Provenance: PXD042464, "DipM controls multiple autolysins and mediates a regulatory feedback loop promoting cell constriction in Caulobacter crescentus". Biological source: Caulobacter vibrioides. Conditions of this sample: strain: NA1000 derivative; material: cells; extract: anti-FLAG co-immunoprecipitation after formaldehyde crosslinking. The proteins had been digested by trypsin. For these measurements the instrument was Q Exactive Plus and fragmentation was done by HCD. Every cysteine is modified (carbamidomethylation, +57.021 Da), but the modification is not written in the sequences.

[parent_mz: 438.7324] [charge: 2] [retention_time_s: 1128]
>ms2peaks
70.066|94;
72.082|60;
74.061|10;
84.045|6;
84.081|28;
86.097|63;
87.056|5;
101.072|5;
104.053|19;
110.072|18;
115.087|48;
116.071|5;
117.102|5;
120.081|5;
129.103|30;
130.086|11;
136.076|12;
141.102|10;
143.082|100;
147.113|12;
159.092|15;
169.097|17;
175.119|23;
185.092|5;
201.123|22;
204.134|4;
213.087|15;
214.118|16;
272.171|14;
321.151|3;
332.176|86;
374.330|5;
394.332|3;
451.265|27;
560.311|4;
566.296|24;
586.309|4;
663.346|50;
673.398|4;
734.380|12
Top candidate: AAAPDIYR (0.99)
Precursor error: +0.1 ppm | Explained intensity: 67% | Bond coverage: 5 of 7 | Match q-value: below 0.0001 | Order not shown by the fragments: I6-Y7
Fragment assignments:
mz,ion
143.082,b2
70.066,imm P
332.176,y5^2
86.097,imm L/I
663.346,y5
115.087,a2
451.265,y3
566.296,y4
175.119,y1
169.097,internal-AP
214.118,b3
213.087,internal-PD
136.076,imm Y
734.380,y6
141.102,internal-AP-CO
185.092,internal-PD-CO
321.151,y2-NH3